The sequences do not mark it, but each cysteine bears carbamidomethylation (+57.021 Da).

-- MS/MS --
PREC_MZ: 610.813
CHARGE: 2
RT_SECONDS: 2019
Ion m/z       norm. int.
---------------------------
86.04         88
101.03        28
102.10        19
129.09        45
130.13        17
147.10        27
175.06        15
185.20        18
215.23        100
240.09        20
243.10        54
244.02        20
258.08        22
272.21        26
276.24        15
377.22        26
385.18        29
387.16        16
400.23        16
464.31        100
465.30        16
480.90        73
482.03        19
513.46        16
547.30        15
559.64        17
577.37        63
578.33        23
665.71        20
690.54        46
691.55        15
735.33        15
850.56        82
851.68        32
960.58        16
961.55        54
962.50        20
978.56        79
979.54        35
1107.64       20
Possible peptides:
1. LEQCLLSTEK: 0.99
Molecular formula: C51H89N13O19S; Calculated monoisotopic mass: 1219.6118 Da; Matched intensity: 63%; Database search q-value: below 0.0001; Protein: Uncharacterized protein (TGME49_262933, S8GMC0); Protein positions: 164-173; Taxon: Toxoplasma gondii
Peak assignments:
129.09: y1-H2O
147.10: y1
215.23: a2
243.10: b2
276.24: y2
377.22: y3
464.31: y4
465.30: y4 iso1
577.37: y5
578.33: y5 iso1
690.54: y6
691.55: y6 iso1
850.56: y7
851.68: y7 iso1
960.58: y8-H2O
961.55: y8-NH3
962.50: y8-NH3 iso1
978.56: y8
979.54: y8 iso1
1107.64: y9

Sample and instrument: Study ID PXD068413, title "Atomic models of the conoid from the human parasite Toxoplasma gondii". Sample species: Toxoplasma gondii. The proteins had been digested by trypsin. Instrument: Orbitrap Eclipse. MS2 resolution: low (0.5 m/z tolerance).